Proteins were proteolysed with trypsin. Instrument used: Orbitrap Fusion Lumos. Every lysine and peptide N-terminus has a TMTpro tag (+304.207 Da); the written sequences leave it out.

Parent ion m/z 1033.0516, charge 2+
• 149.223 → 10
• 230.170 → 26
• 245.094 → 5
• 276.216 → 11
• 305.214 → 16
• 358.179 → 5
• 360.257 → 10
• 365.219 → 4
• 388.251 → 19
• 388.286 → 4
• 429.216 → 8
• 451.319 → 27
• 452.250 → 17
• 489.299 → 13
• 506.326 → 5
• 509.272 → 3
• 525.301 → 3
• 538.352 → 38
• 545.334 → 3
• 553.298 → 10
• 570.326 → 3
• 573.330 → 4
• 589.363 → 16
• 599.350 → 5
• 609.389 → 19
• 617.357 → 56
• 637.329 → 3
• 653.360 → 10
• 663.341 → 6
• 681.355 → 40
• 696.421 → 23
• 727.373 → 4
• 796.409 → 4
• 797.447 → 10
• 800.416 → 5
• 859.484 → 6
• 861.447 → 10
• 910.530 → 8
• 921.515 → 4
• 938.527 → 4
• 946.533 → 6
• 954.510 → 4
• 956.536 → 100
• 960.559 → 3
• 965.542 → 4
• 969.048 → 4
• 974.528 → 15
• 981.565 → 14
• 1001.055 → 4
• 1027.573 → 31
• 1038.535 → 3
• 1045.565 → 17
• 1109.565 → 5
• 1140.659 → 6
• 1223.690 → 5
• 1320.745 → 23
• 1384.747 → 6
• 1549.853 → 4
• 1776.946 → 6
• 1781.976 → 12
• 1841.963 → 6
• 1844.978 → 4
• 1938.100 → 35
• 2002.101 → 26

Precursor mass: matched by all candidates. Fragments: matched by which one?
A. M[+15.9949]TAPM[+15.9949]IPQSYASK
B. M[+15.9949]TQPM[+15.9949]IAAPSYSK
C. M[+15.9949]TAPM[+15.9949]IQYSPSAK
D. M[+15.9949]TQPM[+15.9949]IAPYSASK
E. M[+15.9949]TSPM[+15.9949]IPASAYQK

D, M[+15.9949]TQPM[+15.9949]IAPYSASK. How many b and y ions match? 7 for A, 11 for B, 7 for C, 14 for D and 3 for E.

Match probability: 99%
Identified fragments:
int PM[+15.9949]: 245.094
intact tag: 305.214
int PM[+15.9949]I: 358.179
int PM[+15.9949]IA: 429.216
y1: 451.319
b1: 452.250
b2-CH4SO: 489.299
a2: 525.301
y2: 538.352
b2: 553.298
y3: 609.389
b3-CH4SO: 617.357
a3: 653.360
b3-H2O: 663.341
b3: 681.355
y4: 696.421
y5: 859.484
b5-CH4SO: 861.447
y6-H2O: 938.527
y6: 956.536
b6-CH4SO: 974.528
prec-CH4SO²⁺: 1001.055
y7: 1027.573
b6: 1038.535
b7-CH4SO: 1045.565
b7: 1109.565
y8: 1140.659
y9-CH4SO: 1223.690
y10-CH4SO: 1320.745
y10: 1384.747
y12-CH4SO: 1549.853